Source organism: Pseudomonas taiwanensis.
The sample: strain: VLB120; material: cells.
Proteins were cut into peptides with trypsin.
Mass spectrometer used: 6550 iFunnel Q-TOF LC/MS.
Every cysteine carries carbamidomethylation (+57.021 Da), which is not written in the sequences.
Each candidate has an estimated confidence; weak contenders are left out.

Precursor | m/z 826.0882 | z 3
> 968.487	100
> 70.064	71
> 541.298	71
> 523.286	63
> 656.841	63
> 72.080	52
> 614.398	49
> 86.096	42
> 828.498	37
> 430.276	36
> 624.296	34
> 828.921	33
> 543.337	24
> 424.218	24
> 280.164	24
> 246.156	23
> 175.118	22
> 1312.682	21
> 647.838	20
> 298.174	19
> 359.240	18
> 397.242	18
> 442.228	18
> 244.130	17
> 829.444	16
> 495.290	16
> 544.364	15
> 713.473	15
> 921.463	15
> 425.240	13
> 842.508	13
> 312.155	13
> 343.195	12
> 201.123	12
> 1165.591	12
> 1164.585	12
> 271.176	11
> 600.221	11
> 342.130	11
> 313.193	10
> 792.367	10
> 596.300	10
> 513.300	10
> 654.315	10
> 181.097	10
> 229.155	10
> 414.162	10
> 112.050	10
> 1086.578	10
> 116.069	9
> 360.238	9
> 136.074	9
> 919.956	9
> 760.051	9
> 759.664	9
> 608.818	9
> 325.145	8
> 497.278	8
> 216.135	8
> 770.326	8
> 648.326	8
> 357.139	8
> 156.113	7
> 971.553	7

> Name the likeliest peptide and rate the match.
SGVPTVPGSDGPLPEDEEVALAIAR (confident)

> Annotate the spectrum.
70.064 (immonium P) | 72.080 (immonium V) | 86.096 (immonium L/I) | 175.118 (y1) | 201.123 (internal TV) | 216.135 (a3) | 244.130 (b3) | 246.156 (y2) | 280.164 (internal VPT-H2O) | 298.174 (internal VPT) | 342.130 (internal PED) | 357.139 (internal PGSD) | 359.240 (y3) | 397.242 (internal VPTV) | 414.162 (internal PGSDG) | 424.218 (b5-H2O) | 430.276 (y4) | 442.228 (b5) | 513.300 (a6) | 523.286 (b6-H2O) | 541.298 (b6) | 614.398 (y6) | 647.838 (y12-H2O 2+) | 648.326 (y12-NH3 2+) | 656.841 (y12 2+) | 713.473 (y7) | 842.508 (y8) | 919.956 (y18 2+) | 968.487 (y19 2+) | 971.553 (y9) | 1086.578 (y10) | 1164.585 (b13) | 1165.591 (b13 iso1) | 1312.682 (y12)

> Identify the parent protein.
Biotin carboxylase (accC, A0ABR6VE93), residues 129 to 153.

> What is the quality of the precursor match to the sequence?
The error is -2.6 ppm, given a calculated m/z of 826.0904.

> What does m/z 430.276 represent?
The peak at m/z 430.276 is the ion y4, which here means the last 4 residues (AIAR), charge 1+.

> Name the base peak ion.
m/z 968.487 is due to y19 2+, that is, the last 19 residues (PGSDGPLPEDEEVALAIAR), charge 2+.